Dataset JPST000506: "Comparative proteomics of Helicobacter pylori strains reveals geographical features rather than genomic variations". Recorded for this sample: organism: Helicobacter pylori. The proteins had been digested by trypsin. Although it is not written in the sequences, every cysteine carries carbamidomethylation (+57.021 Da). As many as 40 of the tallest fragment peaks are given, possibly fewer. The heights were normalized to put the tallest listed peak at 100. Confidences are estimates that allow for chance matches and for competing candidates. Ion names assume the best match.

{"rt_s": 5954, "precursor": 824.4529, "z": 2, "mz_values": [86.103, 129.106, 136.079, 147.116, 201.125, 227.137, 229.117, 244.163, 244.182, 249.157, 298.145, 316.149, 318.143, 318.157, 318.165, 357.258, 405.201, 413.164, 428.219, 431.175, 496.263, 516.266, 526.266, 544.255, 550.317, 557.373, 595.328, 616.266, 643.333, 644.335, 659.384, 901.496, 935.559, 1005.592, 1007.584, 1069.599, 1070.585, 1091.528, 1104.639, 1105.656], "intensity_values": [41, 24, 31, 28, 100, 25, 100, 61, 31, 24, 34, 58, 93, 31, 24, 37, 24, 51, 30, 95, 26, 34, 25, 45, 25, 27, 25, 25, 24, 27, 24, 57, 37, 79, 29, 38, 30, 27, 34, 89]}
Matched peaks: 244.163 y2 +PK, 557.373 y5 +SIL, 1005.592 y9, 1104.639 y10 +V, 229.117 b2 +DL, 316.149 b3 +S, 431.175 b4 +D, 544.255 b5 +I, 643.333 b6 +V, 227.137 y2-NH3, 298.145 b3-H2O, 413.164 b4-H2O, 201.125 a2, 516.266 a5
Top candidate: DLSDIVAYLTSILPK, 99%
PTMs: none; Formula: C76H126N16O24; Precursor error: -13.2 ppm; Measured neutral mass: 1646.891 Da; Stretches of unproven order: D1-L2, A7-T10, S11-L13, P14-K15